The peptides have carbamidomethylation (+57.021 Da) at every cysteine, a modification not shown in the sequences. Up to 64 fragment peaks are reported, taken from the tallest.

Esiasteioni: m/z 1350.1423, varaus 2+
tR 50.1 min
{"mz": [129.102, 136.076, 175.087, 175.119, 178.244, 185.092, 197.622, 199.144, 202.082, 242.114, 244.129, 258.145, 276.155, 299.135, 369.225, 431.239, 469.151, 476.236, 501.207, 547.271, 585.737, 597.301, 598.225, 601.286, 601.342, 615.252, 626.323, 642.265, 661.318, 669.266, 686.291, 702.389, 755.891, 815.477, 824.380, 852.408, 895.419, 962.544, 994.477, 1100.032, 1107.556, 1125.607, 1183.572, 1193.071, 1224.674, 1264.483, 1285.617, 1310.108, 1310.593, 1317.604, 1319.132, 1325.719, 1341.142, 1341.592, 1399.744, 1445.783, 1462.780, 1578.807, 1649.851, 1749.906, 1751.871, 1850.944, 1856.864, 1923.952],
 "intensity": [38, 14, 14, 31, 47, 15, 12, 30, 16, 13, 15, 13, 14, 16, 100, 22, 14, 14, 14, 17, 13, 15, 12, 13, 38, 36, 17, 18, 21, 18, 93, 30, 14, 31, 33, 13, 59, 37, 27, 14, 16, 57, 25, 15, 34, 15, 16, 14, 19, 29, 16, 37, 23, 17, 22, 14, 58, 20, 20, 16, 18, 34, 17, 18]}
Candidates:
1. [Acetyl]-TGGGWNAYTTADHTVYFLTGIAANR [good, 85%]
Elemental formula: C121H175N33O38; Explained intensity: 40%
Fragment assignments: 136.076 -> Y immonium, 175.119 -> y1, 431.239 -> y4, 501.207 -> b5, 598.225 -> b6-NH3, 601.342 -> y6, 615.252 -> b6, 669.266 -> b7-NH3, 686.291 -> b7, 702.389 -> y7, 815.477 -> y8, 962.544 -> y9, 1125.607 -> y10, 1224.674 -> y11, 1325.719 -> y12, 1341.142 -> prec-H2O++, 1462.780 -> y13, 1749.906 -> y16, 1850.944 -> y17

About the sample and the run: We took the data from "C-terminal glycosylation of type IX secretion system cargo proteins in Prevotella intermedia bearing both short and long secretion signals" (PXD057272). Organism: Prevotella intermedia ATCC 25611 = DSM 20706. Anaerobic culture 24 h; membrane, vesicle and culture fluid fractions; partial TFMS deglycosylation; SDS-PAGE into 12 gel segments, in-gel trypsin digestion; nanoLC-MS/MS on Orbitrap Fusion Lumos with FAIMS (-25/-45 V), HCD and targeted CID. Experimental condition: strain: ATCC 25611; medium: brain-heart infusion and tryptic soy broth with hemin, vitamin K and cysteine; time: 24 h growth. Enzymatic digestion was performed using trypsin. The instrument in this experiment was Orbitrap Fusion Lumos.